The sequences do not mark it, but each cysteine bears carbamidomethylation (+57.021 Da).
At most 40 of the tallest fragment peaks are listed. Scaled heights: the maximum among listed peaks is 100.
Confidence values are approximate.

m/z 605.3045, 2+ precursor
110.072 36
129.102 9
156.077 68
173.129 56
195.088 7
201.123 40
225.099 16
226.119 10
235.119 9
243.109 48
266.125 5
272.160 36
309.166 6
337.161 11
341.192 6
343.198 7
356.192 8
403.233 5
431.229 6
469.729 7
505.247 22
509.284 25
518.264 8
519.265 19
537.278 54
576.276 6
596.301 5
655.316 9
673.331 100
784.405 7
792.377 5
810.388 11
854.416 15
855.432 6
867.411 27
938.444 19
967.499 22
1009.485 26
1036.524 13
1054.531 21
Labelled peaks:
* 156.077 = y1 +H
* 243.109 = y2 +S
* 356.192 = y3 +I
* 576.276 = y5 +GY
* 673.331 = y6 +P
* 810.388 = y7 +H
* 867.411 = y8 +G
* 938.444 = y9 +A
* 469.729 = y9++
* 1009.485 = y10 +A
* 505.247 = y10++
* 201.123 = b2 +SL
* 272.160 = b3 +A
* 343.198 = b4 +A
* 537.278 = b6 +GH
* 854.416 = b9 +PGY
* 967.499 = b10 +I
* 1054.531 = b11 +S
* 225.099 = y2-H2O
* 655.316 = y6-H2O
* 792.377 = y7-H2O
* 1036.524 = b11-H2O
* 173.129 = a2
* 509.284 = a6
* 596.301 = precursor-H2O++
* 195.088 = GH internal
* 235.119 = HP internal
* 266.125 = AGH internal
* 337.161 = AAGH internal
* 431.229 = PGYI internal
* 518.264 = PGYIS internal
* 110.072 = H immonium
Leading candidate: SLAAGHPGYISH
Conf.: almost certain
Close rivals: n/a
Theoretical neutral mass: 1208.5938 Da
Precursor mass error: +0.5 ppm
Protein: Folliculin (FLCN, Q8NFG4)
Residues: 87-98
Stretches of unproven order: S1-L2, G8-Y9

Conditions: The sample originates from Homo sapiens. Which fragmentation method? HCD.